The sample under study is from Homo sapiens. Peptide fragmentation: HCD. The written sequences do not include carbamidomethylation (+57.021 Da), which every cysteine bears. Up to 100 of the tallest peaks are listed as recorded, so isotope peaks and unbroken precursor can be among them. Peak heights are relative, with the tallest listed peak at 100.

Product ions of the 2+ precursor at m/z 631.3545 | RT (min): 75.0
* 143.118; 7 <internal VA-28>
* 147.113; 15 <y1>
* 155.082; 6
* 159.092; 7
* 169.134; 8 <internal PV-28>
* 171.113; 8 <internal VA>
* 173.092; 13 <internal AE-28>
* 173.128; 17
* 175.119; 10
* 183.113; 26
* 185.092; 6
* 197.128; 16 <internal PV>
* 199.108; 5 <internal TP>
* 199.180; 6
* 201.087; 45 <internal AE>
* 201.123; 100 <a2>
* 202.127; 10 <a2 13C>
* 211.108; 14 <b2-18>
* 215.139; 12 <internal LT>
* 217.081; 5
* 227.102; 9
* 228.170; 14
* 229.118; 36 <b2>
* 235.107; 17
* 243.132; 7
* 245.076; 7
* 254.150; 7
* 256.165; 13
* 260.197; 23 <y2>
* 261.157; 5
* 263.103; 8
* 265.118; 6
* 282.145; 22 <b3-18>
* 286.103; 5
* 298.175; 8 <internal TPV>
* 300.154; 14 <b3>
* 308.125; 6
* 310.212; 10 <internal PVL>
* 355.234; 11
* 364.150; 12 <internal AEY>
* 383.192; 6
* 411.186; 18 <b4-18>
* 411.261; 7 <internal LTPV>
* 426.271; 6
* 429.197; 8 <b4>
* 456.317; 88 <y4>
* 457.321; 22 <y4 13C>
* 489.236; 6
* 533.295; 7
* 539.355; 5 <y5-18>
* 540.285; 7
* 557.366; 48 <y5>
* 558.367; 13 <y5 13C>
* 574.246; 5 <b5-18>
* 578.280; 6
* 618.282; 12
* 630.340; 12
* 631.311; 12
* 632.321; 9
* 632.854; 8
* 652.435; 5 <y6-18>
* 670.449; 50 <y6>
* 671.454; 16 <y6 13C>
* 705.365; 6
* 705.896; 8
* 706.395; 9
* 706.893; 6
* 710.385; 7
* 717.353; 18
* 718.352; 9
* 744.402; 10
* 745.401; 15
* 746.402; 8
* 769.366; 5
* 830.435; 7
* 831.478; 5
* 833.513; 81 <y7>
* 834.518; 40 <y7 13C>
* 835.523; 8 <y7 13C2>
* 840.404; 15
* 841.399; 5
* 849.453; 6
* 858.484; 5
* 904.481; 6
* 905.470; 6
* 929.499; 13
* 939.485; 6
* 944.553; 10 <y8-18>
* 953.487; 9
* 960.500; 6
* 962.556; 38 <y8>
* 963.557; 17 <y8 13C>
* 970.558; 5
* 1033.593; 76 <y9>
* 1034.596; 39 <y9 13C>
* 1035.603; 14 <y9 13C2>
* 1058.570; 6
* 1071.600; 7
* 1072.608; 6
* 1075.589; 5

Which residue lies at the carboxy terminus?
The residue is lysine (K).

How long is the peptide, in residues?
Number of residues: 11.

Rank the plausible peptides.
EVAEYLTPVLK
Certainty: 99%

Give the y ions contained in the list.
y1, y2, y4, y5, y6, y7, y8 and y9.